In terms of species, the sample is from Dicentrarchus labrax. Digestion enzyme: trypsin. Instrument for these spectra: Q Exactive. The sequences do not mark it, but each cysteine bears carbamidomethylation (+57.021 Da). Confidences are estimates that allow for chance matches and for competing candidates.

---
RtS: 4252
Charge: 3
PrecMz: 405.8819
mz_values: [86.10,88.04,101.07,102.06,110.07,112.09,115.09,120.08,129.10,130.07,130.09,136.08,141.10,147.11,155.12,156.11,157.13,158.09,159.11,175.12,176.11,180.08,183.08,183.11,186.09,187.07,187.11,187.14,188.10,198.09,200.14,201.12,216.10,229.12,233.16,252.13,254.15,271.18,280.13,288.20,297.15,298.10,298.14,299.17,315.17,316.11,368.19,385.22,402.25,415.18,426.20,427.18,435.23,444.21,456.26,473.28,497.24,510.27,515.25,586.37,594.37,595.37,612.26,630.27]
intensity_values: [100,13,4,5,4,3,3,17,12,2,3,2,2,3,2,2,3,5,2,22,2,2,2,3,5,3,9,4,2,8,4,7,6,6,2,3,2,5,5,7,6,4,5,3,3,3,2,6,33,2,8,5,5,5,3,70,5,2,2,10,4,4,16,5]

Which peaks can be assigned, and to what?
86.10: imm. L/I
88.04: imm. D
101.07: a1
102.06: imm. E
112.09: imm. R-NH3
158.09: y1-NH3
159.11: int(SV-CO)
175.12: y1
186.09: int(AN)
187.07: int(AD)
187.11: int(SV)
188.10: a2
198.09: b2-H2O
201.12: int(VE-CO)
216.10: b2
229.12: int(VE)
271.18: y2-NH3
288.20: y2
297.15: b3-H2O
298.10: int(EAD-H2O)
298.14: b3-NH3
299.17: int(IAN)
315.17: b3
316.11: int(EAD)
385.22: y3-NH3
402.25: y3
415.18: int(VEAD)
426.20: b4-H2O
427.18: b4-NH3
444.21: b4
456.26: y4-NH3
473.28: y4
497.24: b5-H2O
515.25: b5
586.37: y5
612.26: b6-H2O
630.27: b6

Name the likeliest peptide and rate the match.
QSVEADIANLR (0.99)